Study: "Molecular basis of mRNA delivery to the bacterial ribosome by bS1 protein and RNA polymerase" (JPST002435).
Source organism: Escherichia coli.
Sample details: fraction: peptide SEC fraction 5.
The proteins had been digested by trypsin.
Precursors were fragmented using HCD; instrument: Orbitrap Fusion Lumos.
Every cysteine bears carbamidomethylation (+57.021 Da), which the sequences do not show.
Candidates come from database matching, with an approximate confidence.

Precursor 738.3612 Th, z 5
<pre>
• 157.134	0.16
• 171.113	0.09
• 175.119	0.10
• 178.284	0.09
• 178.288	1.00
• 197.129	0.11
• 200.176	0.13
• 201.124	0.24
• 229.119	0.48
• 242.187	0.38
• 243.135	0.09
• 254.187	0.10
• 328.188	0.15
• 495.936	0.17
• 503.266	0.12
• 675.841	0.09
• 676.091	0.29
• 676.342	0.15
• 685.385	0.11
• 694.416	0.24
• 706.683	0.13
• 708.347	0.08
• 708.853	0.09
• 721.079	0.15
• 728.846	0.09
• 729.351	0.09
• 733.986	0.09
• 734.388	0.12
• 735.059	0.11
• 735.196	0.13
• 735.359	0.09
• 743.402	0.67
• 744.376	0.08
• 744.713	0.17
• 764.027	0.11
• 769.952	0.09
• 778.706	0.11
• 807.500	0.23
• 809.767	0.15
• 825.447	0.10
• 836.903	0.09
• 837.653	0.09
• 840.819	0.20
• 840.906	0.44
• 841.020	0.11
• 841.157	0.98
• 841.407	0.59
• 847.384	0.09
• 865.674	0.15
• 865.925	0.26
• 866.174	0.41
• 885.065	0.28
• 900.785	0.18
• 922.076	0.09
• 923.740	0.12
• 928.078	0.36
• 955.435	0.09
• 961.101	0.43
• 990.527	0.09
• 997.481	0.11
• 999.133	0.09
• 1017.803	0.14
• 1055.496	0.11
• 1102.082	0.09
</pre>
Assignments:
ion	m/z
a2	201.124
b2	229.119
b3	328.188
b7	694.416
b8	807.500
y24+++	885.065
y25+++	928.078
y26+++	961.101
y10	990.527
y28+++	1017.803
y29+++	1055.496
Candidates, best first:
  VEVPVLGIVENMSVHICSNCGHHEPIFGTGGAE(me)K [very low]